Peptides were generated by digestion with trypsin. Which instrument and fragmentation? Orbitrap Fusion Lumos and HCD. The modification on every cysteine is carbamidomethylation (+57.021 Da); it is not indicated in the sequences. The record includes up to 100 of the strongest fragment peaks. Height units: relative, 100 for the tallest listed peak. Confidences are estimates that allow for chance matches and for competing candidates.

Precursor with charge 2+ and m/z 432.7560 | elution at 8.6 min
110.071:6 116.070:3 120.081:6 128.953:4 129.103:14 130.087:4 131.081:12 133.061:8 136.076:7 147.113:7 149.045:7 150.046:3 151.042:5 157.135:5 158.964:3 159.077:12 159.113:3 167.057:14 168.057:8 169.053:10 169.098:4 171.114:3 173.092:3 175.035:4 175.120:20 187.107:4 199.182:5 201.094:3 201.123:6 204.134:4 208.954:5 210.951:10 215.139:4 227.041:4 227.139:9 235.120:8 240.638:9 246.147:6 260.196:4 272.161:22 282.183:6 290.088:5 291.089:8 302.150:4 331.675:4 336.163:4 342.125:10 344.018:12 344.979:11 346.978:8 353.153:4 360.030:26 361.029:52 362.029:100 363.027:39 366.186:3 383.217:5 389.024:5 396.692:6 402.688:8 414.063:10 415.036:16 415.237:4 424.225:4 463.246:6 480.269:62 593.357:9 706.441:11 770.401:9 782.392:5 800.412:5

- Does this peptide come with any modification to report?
  No modification to report.

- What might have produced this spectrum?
  SALIPHAR
Confidence: confident, 98%
Also possible: none in contention

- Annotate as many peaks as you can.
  {"y4": 480.27, "b3": 272.16, "y1": 175.12, "b2": 159.08, "a2": 131.08, "y6": 706.44, "y5": 593.36, "y4²⁺": 240.64, "immonium H": 110.07, "y4-NH3": 463.25, "y3": 383.22, "y3-NH3": 366.19}

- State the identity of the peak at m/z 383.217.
  For m/z 383.217, the assignment is y3: the last 3 residues (HAR), charge 1+.

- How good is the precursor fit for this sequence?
  Theoretical m/z 432.7561; mass error -0.3 ppm.

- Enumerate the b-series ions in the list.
  b2 and b3.